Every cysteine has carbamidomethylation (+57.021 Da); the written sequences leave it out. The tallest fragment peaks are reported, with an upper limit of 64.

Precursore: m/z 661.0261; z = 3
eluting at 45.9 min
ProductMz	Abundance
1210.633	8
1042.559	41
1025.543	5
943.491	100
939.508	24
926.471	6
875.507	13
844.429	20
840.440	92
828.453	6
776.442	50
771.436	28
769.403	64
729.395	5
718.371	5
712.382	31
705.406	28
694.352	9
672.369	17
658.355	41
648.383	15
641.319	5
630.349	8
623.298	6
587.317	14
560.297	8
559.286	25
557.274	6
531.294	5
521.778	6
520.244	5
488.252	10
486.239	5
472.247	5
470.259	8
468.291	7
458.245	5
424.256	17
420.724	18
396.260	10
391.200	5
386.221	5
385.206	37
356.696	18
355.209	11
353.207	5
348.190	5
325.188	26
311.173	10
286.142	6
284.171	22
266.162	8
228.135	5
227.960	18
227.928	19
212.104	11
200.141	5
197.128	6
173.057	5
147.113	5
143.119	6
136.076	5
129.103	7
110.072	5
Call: VPNIYAIGDVVAGPM[Oxidation]LAHK
Confidence: 70%
Runners-up: PVNIYAIGDVVAGPM[Oxidation]LAHK [30%]
Annotated peaks, taking the likeliest candidate: imm(H) = 110.072 | y_1-H2O = 129.103 | imm(Y) = 136.076 | y_1 = 147.113 | GD internal = 173.057 | b_2 = 197.128 | NI-CO internal = 200.141 | PN internal = 212.104 | NI internal = 228.135 | y_2-H2O = 266.162 | y_2 = 284.171 | IGD internal = 286.142 | b_3 = 311.173 | PNI internal = 325.188 | IYA internal = 348.190 | y_7-CH4SO++ = 353.207 | y_3 = 355.209 | y_6++ = 356.696 | y_7++ = 385.206 | NIY internal = 391.200 | a_4 = 396.260 | y_8++ = 420.724 | b_4 = 424.256 | y_4 = 468.291 | y_9++ = 470.259 | PNIY internal = 488.252 | PNIYA internal = 559.286 | b_5 = 587.317 | y_6-CH4SO = 648.383 | b_6 = 658.355 | PNIYAI internal = 672.369 | y_7-CH4SO = 705.406 | y_6 = 712.382 | y_7 = 769.403 | b_7 = 771.436 | y_8-CH4SO = 776.442 | y_8 = 840.440 | y_9-CH4SO = 875.507 | b_9-NH3 = 926.471 | y_9 = 939.508 | b_9 = 943.491 | b_10 = 1042.559 | y_12 = 1210.633

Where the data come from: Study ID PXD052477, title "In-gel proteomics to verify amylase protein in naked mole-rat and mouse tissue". Species listed for the study: Mus musculus and Heterocephalus glaber. Cleaved with trypsin. The spectra come from Orbitrap Exploris 480, and fragmentation was by HCD.